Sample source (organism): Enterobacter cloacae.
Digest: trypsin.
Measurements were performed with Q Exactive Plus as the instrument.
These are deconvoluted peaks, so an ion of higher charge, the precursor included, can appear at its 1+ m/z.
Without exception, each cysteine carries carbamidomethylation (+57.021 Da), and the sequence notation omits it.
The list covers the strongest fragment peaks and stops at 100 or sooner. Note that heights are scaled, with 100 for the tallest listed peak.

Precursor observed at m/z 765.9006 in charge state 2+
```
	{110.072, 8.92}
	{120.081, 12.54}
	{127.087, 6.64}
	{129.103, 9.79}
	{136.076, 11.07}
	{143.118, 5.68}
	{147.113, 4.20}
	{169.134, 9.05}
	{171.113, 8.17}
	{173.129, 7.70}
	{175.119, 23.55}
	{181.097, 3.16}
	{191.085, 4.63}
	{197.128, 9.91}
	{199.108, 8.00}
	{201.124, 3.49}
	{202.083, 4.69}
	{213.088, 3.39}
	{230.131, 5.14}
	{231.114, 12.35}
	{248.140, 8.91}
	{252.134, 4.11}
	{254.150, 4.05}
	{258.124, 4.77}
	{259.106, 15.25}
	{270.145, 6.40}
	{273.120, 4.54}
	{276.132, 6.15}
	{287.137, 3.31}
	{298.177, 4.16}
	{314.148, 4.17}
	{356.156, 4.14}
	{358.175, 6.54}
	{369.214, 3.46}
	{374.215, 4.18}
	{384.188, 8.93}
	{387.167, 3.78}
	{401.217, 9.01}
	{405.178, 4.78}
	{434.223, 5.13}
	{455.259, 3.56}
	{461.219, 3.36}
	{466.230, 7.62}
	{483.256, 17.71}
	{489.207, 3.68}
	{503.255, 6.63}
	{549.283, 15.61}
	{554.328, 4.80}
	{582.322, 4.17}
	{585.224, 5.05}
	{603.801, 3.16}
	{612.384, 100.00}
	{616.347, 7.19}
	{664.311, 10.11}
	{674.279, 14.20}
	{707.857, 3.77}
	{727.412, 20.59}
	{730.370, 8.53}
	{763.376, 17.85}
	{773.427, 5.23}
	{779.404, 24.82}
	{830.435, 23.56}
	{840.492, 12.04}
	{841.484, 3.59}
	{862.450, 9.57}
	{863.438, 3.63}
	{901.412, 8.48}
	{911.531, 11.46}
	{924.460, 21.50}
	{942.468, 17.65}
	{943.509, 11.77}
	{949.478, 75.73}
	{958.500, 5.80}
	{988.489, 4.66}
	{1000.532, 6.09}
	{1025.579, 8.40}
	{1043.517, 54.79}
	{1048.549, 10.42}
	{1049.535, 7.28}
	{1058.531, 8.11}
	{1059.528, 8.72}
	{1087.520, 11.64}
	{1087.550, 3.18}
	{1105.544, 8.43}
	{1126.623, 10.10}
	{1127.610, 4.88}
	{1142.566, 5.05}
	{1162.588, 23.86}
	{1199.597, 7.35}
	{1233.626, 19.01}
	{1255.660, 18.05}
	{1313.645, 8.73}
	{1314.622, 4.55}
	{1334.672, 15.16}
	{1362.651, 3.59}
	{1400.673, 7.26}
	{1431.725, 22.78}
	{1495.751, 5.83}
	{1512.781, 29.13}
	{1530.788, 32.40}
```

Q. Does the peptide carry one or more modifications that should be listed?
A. None to report.

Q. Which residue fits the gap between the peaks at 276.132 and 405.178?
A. A gap of 129.046 fits glutamate (E), residue mass 129.043.

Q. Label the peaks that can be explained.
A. 120.081 imm. F | 175.119 y1 | 248.140 a2 | 258.124 b2-H2O | 259.106 b2-NH3 | 276.132 b2 | 287.137 TNA internal | 387.167 b3-H2O | 405.178 b3 | 612.384 y5 | 674.279 b6-NH3 | 727.412 y6 | 840.492 y7 | 901.412 b8-H2O | 911.531 y8 | 1025.579 y9 | 1126.623 y10 | 1255.660 y11 | 1530.788 prec

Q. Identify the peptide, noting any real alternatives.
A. QFETNAIDPQLVR, 99%

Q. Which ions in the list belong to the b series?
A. b2 and b3.

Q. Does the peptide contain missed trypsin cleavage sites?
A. No missed sites.

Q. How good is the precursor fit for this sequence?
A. +1.9 ppm, based on a calculated m/z of 765.8992.